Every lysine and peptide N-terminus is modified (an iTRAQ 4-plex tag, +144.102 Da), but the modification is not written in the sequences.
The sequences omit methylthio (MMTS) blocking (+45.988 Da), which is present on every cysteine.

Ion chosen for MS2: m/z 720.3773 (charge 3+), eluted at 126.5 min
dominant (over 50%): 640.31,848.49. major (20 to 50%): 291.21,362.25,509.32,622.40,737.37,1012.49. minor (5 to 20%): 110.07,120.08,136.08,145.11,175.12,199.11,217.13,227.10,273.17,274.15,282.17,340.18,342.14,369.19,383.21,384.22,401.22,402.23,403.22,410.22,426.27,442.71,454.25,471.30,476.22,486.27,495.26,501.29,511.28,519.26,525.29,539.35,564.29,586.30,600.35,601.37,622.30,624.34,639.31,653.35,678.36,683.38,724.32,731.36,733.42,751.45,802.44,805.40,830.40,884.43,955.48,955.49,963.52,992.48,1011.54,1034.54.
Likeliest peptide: HTAADPFAGLADPELFAK
Confidence in the match: 0.99
Alternative assignments: -
Mods: only the fixed ones
Precursor mass error: -9.3 ppm
Cleavages seen: 17 of 17
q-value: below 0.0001
Source protein: Metalloprotease PmbA (DN052_04650, A0A2W1KSM5)
Protein's organism: Acidithiobacillus ferrooxidans
Observed mass: 2158.110 Da
Order taken from the database: none
Assignments:
mz,ion
110.07,immonium H
120.08,immonium F
145.11,cleaved tag
227.10,PE internal
282.17,b1
291.21,y1
340.18,PEL internal
362.25,y2
369.19,b6^2+
383.21,b2
442.71,b7^2+
454.25,b3
486.27,PFAGL internal
509.32,y3
525.29,b4
622.30,b5-H2O
622.40,y4
640.31,b5
733.42,y5-H2O
737.37,b6
751.45,y5
848.49,y6
884.43,b7
955.48,b8
963.52,y7
1012.49,b9
1034.54,y8

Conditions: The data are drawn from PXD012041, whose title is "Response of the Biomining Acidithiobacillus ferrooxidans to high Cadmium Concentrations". organism=Acidithiobacillus ferrooxidans ATCC 53993. Experimental condition: strain: ATCC 53993; material: cells; itraq mix: control (114), adapted to 100 mM CdSO4 (115), 60 min shock in 75 mM CdSO4 (116). Protease used: trypsin. The measurements were made on TripleTOF 5600.